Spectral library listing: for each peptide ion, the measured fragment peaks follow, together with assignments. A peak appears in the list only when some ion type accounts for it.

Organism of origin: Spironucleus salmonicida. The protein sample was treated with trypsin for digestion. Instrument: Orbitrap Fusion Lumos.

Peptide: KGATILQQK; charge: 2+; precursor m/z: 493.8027
129.066 (0.055) internal GA,
129.102 (0.829) y1-H2O,
130.086 (0.153) y1-NH3,
147.113 (0.223) y1,
169.097 (0.054) b2-NH3,
186.123 (0.055) b2,
230.113 (0.043) internal GAT,
239.149 (0.175) b3-H2O,
240.133 (0.261) b3-NH3,
242.149 (0.179) internal LQ,
257.123 (0.033) internal QQ,
257.160 (0.293) b3,
258.144 (0.313) y2-NH3,
275.171 (0.208) y2,
340.197 (0.146) b4-H2O,
343.197 (0.120) internal GATI,
370.208 (0.036) internal LQQ,
385.219 (0.250) y3-H2O,
386.202 (0.261) y3-NH3,
403.229 (0.172) y3,
443.296 (0.119) a5,
456.281 (0.117) internal TILQ,
471.290 (0.273) b5,
485.289 (0.585) parent-NH3++,
516.312 (0.394) y4,
556.378 (0.054) a6,
584.374 (0.295) b6,
629.396 (0.162) y5,
712.437 (0.303) b7,
730.443 (0.283) y6,
801.484 (0.267) y7,
823.469 (0.048) b8-NH3,
840.491 (0.156) b8,
841.483 (0.239) y8-NH3,
858.502 (1.000) y8
Conf.: almost certain, 99%

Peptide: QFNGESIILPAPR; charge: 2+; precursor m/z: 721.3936
248.138 (0.226) a2,
440.259 (0.998) y4,
553.343 (0.981) y5,
666.424 (1.000) y6,
712.380 (0.358) parent-H2O++,
866.542 (0.789) y8,
1052.595 (0.271) y10,
1166.649 (0.318) y11
Conf.: almost certain, 99%

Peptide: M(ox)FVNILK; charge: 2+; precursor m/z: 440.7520
120.080 (1.000) immonium F,
129.102 (0.421) y1-H2O,
130.086 (0.147) y1-NH3,
147.112 (0.403) y1,
260.196 (0.221) y2,
267.115 (0.222) a2,
327.200 (0.123) internal VNI,
330.179 (0.127) b3-CH4SO,
394.178 (0.145) b3,
408.749 (0.723) parent-CH4SO++,
444.223 (0.247) b4-CH4SO,
487.321 (0.442) y4,
557.305 (0.463) b5-CH4SO,
586.387 (0.805) y5
Conf.: almost certain, 98%